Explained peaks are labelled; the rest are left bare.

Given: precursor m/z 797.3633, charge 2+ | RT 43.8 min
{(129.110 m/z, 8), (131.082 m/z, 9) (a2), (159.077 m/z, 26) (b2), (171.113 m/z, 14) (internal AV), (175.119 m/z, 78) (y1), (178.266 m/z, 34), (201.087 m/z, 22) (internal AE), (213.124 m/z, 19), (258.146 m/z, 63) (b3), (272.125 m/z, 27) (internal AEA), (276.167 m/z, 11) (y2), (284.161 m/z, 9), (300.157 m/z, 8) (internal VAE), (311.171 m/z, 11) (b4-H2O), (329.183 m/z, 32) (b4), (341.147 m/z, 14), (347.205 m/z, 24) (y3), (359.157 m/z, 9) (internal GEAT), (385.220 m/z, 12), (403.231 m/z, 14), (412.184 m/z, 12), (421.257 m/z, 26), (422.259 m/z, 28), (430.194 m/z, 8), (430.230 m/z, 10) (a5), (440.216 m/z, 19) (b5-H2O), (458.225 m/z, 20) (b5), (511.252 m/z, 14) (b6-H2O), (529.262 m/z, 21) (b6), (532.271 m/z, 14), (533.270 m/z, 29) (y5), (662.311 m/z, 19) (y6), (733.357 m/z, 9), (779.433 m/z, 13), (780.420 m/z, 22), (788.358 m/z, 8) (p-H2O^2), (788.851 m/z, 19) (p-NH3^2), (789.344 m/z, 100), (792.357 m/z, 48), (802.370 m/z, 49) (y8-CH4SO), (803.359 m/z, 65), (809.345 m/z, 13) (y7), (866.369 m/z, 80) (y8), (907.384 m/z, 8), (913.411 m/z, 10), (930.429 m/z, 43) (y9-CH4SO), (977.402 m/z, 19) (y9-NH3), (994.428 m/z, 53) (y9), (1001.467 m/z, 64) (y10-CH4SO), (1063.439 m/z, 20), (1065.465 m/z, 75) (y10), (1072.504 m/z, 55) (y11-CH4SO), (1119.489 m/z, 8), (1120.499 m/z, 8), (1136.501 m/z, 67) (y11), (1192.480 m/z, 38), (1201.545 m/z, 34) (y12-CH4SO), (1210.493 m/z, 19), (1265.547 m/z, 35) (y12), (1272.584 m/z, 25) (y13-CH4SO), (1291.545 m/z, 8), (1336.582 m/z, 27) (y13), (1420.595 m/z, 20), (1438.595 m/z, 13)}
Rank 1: SAVAEAAQGM(ox)EGEATR, 99%
Monoisotopic mass: 1592.7100 Da
Precursor error: +1.3 ppm
Share of listed intensity explained: 65%
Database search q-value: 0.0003
Protein's organism: Rhizobium etli
Another precursor seems to contribute: RVESSEDMEEVER, charge 2, m/z 797.86; its peaks: b3 385.220, y3 403.231, y4 532.271, y6 792.357, b7 803.359, y7 907.384, b9 1063.439, b10 1192.480, y10 1210.493, b11 1291.545, b12 1420.595, y12 1438.595

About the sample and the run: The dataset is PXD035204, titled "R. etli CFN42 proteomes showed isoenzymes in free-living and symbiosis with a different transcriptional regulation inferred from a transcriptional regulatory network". Sample origin: Rhizobium etli CFN 42. Experimental condition: strain: CFN42; material: free-living cells; setting: free-living culture; time: 6 h growth; medium: minimal medium with ammonium chloride and succinate. Cleaved with trypsin. Instrument: LTQ (fragmentation by HCD).